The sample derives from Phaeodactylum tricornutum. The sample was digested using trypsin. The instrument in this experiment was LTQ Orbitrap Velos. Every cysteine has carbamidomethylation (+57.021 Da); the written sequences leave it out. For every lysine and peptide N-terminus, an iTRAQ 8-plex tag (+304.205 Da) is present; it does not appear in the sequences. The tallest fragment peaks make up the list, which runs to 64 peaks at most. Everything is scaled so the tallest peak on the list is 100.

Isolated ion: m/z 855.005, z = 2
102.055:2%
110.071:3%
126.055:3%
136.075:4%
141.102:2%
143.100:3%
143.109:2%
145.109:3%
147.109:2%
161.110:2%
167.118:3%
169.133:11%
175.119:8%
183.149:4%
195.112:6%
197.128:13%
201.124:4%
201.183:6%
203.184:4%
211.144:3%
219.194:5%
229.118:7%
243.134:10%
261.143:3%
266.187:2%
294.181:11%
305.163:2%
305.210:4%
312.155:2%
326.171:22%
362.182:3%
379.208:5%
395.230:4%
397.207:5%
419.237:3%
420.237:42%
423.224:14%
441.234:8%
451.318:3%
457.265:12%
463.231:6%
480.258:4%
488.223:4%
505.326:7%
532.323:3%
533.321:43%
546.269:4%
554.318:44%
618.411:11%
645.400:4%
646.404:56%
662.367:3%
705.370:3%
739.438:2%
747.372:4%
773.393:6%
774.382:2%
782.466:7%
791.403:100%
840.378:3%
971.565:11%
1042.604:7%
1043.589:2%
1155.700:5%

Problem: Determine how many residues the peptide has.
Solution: A total of 13 residues.

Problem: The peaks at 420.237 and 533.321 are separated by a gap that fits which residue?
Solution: gap=113.084; residue=leucine or isoleucine (L/I); residue mass=113.084

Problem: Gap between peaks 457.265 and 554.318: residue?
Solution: The peaks are 97.053 apart, matching proline (P) with residue mass 97.053.

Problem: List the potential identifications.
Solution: DLIPLDALPPVEL - 99%

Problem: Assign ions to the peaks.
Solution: b3 646.404, y5 554.318, b2 533.321, b1 420.237, int. PLD 326.171, int. PPVE 423.224, int. PV 197.128, y4 457.265, int. PV-CO 169.133, int. PPV 294.181, a3 618.411, b6 971.565, y2-H2O 243.134, a2 505.326, b7 1042.604, int. LD 229.118, int. PP 195.112, int. PLDA 397.207, int. LD-CO 201.124, int. IP-CO 183.149, intact tag 305.210, int. PP-CO 167.118, int. IP 211.144, y2 261.143, immonium E 102.055